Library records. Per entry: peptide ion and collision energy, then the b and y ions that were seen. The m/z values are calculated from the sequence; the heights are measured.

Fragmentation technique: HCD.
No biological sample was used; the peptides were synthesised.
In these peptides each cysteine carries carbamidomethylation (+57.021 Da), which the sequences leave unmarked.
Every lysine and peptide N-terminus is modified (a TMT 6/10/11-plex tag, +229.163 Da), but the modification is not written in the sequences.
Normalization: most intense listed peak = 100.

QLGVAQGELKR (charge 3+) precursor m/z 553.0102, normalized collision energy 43
[175.119, 91] (y1)
[266.692, 3] (y2++)
[323.234, 15] (y3++)
[358.229, 94] (b1)
[416.266, 6] (y5++)
[471.313, 29] (b2)
[480.295, 5] (y6++)
[515.814, 11] (y7++)
[528.334, 100] (b3)
[532.377, 3] (y2)
[565.348, 5] (y8++)
[593.859, 14] (y9++)
[627.403, 62] (b4)
[645.461, 7] (y3)
[650.401, 22] (y10++)
[698.440, 31] (b5)
[826.498, 3] (b6)
[831.525, 10] (y5)
[883.520, 8] (b7)
[959.584, 7] (y6)
[1012.562, 10] (b8)
[1030.621, 22] (y7)
[1125.646, 6] (b9)
[1129.689, 5] (y8)
[1186.711, 10] (y9)
[1299.795, 4] (y10)

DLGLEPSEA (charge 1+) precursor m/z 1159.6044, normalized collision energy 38
[219.098, 1] (y2)
[306.130, 3] (y3)
[345.197, 98] (b1)
[403.182, 7] (y4)
[458.281, 31] (b2)
[515.303, 100] (b3)
[628.387, 37] (b4)
[757.429, 20] (b5)
[854.482, 1] (b6)

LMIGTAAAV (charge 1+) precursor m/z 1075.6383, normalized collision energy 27
[343.254, 23] (b1)
[474.295, 49] (b2)
[587.379, 73] (b3)
[602.351, 4] (y7)
[644.400, 26] (b4)
[733.391, 5] (y8)
[745.448, 45] (b5)
[816.485, 75] (b6)
[887.522, 100] (b7)
[958.559, 89] (b8)

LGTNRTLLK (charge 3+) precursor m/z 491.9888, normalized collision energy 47
[343.254, 30] (b1)
[376.276, 100] (y1)
[386.237, 10] (b5++)
[400.276, 30] (b2)
[430.300, 4] (y5++)
[436.761, 4] (b6++)
[487.321, 2] (y6++)
[489.360, 65] (y2)
[493.303, 4] (b7++)
[501.323, 25] (b3)
[537.845, 1] (y7++)
[549.845, 3] (b8++)
[566.356, 7] (y8++)
[602.444, 23] (y3)
[615.366, 18] (b4)
[703.492, 14] (y4)

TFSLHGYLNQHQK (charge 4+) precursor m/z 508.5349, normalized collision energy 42
[321.200, 20] (y3++)
[331.218, 15] (b1)
[376.276, 100] (y1)
[385.230, 7] (y4++)
[408.234, 13] (b5++)
[436.745, 34] (b6++)
[442.251, 4] (y5++)
[498.793, 5] (y6++)
[518.277, 32] (b7++)
[565.318, 24] (b3)
[574.819, 8] (b8++)
[608.835, 7] (y8++)
[631.840, 18] (b9++)
[641.393, 28] (y3)
[678.402, 7] (b4)
[815.461, 6] (b5)
[872.483, 4] (b6)
[883.495, 5] (y5)
[1035.546, 5] (b7)

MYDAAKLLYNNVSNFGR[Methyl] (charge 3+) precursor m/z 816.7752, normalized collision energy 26
[189.135, 10] (y1)
[361.211, 15] (b1)
[393.224, 5] (y3)
[507.267, 5] (y4)
[569.820, 34] (b6++)
[594.299, 12] (y5)
[626.362, 38] (b7++)
[639.301, 63] (b3)
[682.904, 69] (b8++)
[764.436, 33] (b9++)
[807.411, 12] (y7)
[821.457, 21] (b10++)
[869.994, 10] (y13++)
[878.479, 13] (b11++)
[905.512, 100] (y14++)
[921.454, 16] (y8)
[928.013, 18] (b12++)
[963.026, 7] (y15++)
[1028.551, 6] (b14++)
[1044.557, 14] (y16++)
[1084.517, 22] (y9)
[1130.595, 10] (b16++)
[1197.601, 11] (y10)

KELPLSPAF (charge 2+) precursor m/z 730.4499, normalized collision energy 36
[166.086, 8] (y1)
[237.123, 18] (y2)
[334.176, 58] (y3)
[421.208, 16] (y4)
[463.807, 59] (b4++)
[520.349, 96] (b5++)
[563.865, 100] (b6++)
[587.428, 21] (b1)
[612.392, 9] (b7++)
[631.345, 4] (y6)
[647.910, 18] (b8++)
[716.471, 47] (b2)
[829.555, 45] (b3)
[926.608, 11] (b4)
[1039.692, 24] (b5)
[1126.724, 25] (b6)